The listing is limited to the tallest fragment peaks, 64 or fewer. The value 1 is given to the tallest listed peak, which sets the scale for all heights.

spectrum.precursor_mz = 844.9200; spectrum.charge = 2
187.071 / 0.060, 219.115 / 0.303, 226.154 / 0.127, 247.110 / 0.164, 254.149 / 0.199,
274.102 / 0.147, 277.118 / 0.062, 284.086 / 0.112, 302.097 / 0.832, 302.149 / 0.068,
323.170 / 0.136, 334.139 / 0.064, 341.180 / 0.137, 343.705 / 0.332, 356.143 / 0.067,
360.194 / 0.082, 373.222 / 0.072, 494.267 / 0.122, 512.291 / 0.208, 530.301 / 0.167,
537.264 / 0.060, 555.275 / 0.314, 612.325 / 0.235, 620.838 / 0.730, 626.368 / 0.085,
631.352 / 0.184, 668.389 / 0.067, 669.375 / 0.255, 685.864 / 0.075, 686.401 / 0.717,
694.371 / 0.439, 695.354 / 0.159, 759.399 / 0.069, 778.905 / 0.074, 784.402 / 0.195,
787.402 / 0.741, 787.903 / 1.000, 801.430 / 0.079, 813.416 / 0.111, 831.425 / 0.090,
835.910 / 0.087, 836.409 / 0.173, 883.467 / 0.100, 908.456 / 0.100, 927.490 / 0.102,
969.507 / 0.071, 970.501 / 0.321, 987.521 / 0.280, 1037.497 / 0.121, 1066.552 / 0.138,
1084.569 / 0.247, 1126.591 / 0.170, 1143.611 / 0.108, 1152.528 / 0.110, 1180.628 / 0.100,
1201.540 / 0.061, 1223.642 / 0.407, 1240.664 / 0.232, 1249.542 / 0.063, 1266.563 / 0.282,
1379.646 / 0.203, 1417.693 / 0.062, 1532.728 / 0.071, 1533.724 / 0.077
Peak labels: internal GE at 187.071, internal PGV at 254.149, a3 at 274.102, internal EF at 277.118, b3-H2O at 284.086, b3 at 302.097, internal FPG at 302.149, internal GEF at 334.139, internal PGVS at 341.180, y10^2 at 494.267, internal PGVSVD at 555.275, y13-NH3^2 at 612.325, y13^2 at 620.838, y7-NH3 at 669.375, y14-NH3^2 at 685.864, y7 at 686.401, y14^2 at 694.371, y8-NH3 at 784.402, y16^2 at 787.402, y16^2 iso1 at 787.903, y8 at 801.430, parent-H2O^2 at 835.910, parent-NH3^2 at 836.409, y9-NH3 at 883.467, y10-H2O at 969.507, y10-NH3 at 970.501, y10 at 987.521, y12-NH3 at 1126.591, y12 at 1143.611, y13-NH3 at 1223.642, y13 at 1240.664
Proposed sequence: DGEFPGVSVDAGGGLRR (0.90)
Bond coverage: 7 of 16
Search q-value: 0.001
Protein match: Bacteriochlorophyll a protein (fmoA, Q46393)
Residues: 270-286
Organism: Chlorobaculum tepidum
Observed mass: 1687.825 Da

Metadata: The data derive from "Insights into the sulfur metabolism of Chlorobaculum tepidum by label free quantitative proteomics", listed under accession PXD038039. Sample: Chlorobaculum tepidum TLS. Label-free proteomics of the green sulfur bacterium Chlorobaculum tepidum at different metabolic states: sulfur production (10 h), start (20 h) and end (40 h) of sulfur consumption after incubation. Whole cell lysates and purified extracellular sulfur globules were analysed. The sample: material: whole cell lysate; time: 20 hours post incubation. Protease: trypsin. Fragmentation was done with HCD.